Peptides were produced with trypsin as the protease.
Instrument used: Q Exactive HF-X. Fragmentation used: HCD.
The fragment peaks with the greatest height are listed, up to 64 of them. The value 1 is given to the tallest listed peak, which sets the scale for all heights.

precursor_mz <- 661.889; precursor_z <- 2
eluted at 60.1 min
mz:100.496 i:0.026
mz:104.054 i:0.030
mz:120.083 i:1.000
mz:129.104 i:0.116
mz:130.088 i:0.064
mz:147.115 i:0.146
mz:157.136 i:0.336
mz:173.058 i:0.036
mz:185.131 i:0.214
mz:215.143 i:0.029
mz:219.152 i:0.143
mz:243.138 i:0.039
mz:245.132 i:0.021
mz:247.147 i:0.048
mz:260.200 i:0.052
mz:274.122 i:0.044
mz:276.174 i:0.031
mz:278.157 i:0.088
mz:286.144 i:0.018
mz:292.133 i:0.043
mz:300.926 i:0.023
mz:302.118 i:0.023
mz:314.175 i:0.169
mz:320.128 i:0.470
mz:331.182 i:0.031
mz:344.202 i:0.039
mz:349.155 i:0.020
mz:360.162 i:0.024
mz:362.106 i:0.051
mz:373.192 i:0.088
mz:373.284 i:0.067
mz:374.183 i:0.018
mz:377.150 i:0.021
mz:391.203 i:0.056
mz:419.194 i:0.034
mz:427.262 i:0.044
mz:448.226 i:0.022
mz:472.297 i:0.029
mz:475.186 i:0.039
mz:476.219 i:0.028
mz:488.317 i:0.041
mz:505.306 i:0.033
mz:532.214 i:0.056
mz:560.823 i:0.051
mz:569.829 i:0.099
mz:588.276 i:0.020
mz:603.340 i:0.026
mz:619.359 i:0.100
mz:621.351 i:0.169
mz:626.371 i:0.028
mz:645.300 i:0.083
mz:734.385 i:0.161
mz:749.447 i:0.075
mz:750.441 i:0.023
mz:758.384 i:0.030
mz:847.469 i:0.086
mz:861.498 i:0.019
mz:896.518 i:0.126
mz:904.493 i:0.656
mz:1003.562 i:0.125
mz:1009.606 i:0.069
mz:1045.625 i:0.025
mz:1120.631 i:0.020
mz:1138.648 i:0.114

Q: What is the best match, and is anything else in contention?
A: AIELFKPFVMK
Match confidence: 99%

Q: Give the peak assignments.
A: imm M at 104.054; imm F at 120.083; y1-H2O at 129.104; y1-NH3 at 130.088; y1 at 147.115; a2 at 157.136; b2 at 185.131; int IE-CO at 215.143; int FV-CO at 219.152; int IE at 243.138; int PF at 245.132; int FV at 247.147; int FK at 276.174; y2 at 278.157; b3 at 314.175; int PFV at 344.202; b4 at 427.262; int KPFV at 472.297; y8++ at 505.306; y9-H2O++ at 560.823; y9++ at 569.829; y5 at 621.351; y10++ at 626.371; y6 at 749.447; y7 at 896.518; y8 at 1009.606; b9 at 1045.625; y9-H2O at 1120.631; y9 at 1138.648